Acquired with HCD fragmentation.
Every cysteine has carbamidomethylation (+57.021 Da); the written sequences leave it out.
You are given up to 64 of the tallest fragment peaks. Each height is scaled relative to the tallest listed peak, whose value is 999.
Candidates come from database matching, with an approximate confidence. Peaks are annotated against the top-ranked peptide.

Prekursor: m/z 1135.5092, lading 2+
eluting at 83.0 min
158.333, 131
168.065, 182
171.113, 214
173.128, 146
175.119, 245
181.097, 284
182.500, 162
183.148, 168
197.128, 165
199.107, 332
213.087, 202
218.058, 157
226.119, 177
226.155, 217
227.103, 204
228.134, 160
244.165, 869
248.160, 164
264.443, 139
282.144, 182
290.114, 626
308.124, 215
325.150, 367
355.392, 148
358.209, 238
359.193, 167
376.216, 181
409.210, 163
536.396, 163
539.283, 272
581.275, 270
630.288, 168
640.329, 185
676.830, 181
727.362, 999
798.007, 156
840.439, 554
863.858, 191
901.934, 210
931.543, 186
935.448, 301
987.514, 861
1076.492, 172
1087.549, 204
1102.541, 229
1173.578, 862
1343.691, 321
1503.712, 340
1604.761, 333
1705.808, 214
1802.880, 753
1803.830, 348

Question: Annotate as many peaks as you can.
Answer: 248.160 is y2, 376.216 is y3, 539.283 is y4, 640.329 is y5, 727.362 is y6, 840.439 is y7, 987.514 is y8, 1102.541 is y9, 1173.578 is y10, 1343.691 is y12, 1503.712 is y13, 1604.761 is y14, 1705.808 is y15, 901.934 is y16 2+, 308.124 is b3, 358.209 is y3-H2O, 359.193 is y3-NH3, 290.114 is b3-H2O, 171.113 is int. GI, 181.097 is int. PT-H2O, 199.107 is int. PT, 218.058 is int. CG, 630.288 is int. PTTCGI

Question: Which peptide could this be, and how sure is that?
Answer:
1. GSYCPTTCGIADFLSTYQTK (confident, 99%)